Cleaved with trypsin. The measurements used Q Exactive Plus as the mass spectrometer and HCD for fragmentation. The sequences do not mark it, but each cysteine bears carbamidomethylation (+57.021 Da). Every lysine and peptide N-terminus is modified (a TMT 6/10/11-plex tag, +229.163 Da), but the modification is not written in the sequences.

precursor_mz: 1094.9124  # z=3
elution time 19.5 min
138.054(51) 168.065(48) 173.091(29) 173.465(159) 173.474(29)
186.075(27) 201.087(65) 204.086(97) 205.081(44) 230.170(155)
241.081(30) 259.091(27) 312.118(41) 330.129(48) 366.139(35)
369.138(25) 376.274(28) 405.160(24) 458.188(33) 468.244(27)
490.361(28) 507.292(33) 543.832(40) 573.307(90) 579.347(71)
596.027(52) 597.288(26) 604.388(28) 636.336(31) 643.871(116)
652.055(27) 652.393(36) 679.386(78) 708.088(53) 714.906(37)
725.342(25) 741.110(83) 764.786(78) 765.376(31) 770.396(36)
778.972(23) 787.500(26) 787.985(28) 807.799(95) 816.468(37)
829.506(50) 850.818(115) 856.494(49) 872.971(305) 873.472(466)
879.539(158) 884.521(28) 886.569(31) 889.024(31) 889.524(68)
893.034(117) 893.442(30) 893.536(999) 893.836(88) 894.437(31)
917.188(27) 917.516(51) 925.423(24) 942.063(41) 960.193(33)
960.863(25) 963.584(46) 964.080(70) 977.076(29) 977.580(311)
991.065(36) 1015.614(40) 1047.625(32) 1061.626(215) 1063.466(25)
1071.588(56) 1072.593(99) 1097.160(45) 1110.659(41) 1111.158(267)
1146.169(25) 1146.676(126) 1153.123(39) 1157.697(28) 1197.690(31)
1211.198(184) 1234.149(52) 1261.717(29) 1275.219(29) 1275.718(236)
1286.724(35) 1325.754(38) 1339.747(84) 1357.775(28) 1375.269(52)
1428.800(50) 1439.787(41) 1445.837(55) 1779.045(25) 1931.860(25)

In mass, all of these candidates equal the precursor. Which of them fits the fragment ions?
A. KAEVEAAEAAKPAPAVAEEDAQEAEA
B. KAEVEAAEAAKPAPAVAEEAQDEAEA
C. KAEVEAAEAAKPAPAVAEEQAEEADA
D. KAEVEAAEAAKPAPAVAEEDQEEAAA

Best fit: C
b and y ions matched: 20 for A, 21 for B, 25 for C and 20 for D.

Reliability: confident, 99%
Fragment annotation: 173.09 (AE-CO internal), 201.09 (AE internal), 205.08 (y2), 230.17 (whole tag), 241.08 (EE-H2O internal), 259.09 (EE internal), 312.12 (AEE-H2O internal), 330.13 (AEE internal), 405.16 (y4), 458.19 (AEEQ internal), 468.24 (PAVAE internal), 507.29 (PAPAVA internal), 543.83 (b6^2+), 579.35 (b7^2+), 597.29 (PAVAEE internal), 643.87 (b8^2+), 679.39 (b9^2+), 714.91 (b10^2+), 787.50 (b3), 884.52 (b11-H2O^2+), 886.57 (b4), 893.54 (b11^2+), 942.06 (b12^2+), 977.58 (b13^2+), 1015.61 (b5), 1061.63 (b15^2+), 1111.16 (b16^2+), 1146.68 (b17^2+), 1157.70 (b7), 1211.20 (b18^2+), 1275.72 (b19^2+), 1286.72 (b8), 1339.75 (b20^2+), 1357.78 (b9), 1375.27 (b21^2+), 1428.80 (b10), 1439.79 (b22^2+)